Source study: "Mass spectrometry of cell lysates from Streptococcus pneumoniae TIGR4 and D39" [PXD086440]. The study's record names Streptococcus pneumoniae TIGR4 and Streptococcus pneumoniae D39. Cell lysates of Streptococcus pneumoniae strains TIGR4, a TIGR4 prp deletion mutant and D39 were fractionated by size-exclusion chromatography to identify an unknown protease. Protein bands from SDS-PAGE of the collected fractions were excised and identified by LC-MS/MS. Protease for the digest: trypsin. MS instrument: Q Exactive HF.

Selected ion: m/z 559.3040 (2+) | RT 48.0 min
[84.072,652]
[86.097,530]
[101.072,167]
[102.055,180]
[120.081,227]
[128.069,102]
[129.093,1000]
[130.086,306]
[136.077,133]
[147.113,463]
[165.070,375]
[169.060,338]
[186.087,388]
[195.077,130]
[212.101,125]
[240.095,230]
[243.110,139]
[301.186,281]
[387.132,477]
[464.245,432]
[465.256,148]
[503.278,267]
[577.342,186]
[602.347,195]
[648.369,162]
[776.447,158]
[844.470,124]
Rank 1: GQGVQAIYGPK
Estimated probability: 0.99
Formula: C50H80N14O15
Monoisotopic mass: 1116.5928 Da
Precursor mass error: +0.6 ppm
Organism: Streptococcus pneumoniae
Explained peaks:
[84.072,652] ?
[86.097,530] imm L/I
[101.072,167] ?
[102.055,180] ?
[120.081,227] ?
[128.069,102] ?
[129.093,1000] ?
[130.086,306] y1-NH3
[136.077,133] imm Y
[147.113,463] y1
[165.070,375] ?
[169.060,338] b2-NH3
[186.087,388] b2
[195.077,130] ?
[212.101,125] ?
[240.095,230] ?
[243.110,139] b3
[301.186,281] y3
[387.132,477] ?
[464.245,432] y4
[465.256,148] ?
[503.278,267] ?
[577.342,186] y5
[602.347,195] ?
[648.369,162] y6
[776.447,158] ?
[844.470,124] ?